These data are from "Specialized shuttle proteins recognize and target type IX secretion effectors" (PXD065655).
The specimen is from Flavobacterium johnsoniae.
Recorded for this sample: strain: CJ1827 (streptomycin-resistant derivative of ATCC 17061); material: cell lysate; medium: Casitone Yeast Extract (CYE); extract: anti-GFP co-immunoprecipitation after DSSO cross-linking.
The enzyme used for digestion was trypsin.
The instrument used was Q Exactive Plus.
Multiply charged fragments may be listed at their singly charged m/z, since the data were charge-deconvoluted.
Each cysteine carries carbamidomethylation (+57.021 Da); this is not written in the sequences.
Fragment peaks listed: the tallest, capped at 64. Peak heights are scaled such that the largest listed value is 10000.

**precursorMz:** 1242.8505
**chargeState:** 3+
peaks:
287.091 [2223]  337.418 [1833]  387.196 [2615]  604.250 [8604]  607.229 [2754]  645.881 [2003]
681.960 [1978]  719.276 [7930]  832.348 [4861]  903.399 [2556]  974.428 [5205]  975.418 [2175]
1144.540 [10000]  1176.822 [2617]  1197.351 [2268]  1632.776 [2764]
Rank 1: QFNGCPDTDGDGIVDASDACPNEFGLAALN(+0.98)GCPDR (confidence 60%)
What each peak is:
387.196	y3
604.250	y5
719.276	y6
903.399	y8
974.428	y9
1144.540	y11
607.229	b5